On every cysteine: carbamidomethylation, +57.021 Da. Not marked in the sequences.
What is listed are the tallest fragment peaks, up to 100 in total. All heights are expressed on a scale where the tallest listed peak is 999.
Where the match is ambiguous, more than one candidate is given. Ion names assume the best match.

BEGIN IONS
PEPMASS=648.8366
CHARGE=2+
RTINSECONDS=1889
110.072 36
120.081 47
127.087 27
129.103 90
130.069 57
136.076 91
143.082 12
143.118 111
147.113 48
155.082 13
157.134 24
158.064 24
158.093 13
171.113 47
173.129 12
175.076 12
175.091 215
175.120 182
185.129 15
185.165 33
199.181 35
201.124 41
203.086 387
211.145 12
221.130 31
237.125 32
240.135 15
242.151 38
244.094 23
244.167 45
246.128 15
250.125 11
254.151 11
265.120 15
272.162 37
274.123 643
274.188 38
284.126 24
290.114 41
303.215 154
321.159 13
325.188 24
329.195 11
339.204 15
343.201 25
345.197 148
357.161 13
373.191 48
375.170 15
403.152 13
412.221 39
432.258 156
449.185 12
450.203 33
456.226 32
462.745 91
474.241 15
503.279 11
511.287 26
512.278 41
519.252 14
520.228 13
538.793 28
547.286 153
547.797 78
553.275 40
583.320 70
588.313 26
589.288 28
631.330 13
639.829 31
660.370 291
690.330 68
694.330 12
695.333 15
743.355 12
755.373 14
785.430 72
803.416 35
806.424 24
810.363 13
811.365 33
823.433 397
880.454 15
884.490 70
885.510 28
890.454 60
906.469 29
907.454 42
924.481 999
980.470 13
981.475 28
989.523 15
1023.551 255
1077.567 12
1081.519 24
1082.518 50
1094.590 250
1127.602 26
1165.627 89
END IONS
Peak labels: 136.076 immonium Y | 143.082 int. AA | 143.118 int. AV-CO | 158.093 y_1-NH3 | 171.113 int. AV | 173.129 int. VT-CO | 175.091 a_2 | 175.120 y_1 | 201.124 int. VT | 203.086 b_2 | 237.125 int. TY-CO | 242.151 int. AAV | 246.128 a_3 | 254.151 int. AVT-H2O | 265.120 int. TY | 272.162 int. AVT | 274.123 b_3 | 303.215 y_2 | 343.201 int. AAVT | 345.197 a_4 | 373.191 b_4 | 412.221 y_6^2+ | 432.258 y_3 | 456.226 b_5-H2O | 462.745 y_7^2+ | 474.241 b_5 | 512.278 y_8^2+ | 538.793 y_9-H2O^2+ | 547.286 y_4 | 547.797 y_9^2+ | 583.320 y_10^2+ | 639.829 parent-H2O^2+ | 660.370 y_5 | 823.433 y_6 | 906.469 y_7-H2O | 907.454 y_7-NH3 | 924.481 y_7 | 1023.551 y_8 | 1077.567 y_9-NH3 | 1094.590 y_9 | 1165.627 y_10
Best hit: MAAVTYIDEKR [99%]
Modified residues: none
Theoretical neutral mass: 1295.6544 Da
Share of listed intensity explained: 77%
Source protein: Serine/threonine-protein kinase PLK1 (PLK1, P53350)
Residues: 547-557
Organism: Homo sapiens
Residues whose order the peaks leave open: none

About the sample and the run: The specimen is from Homo sapiens. Fragmented by HCD.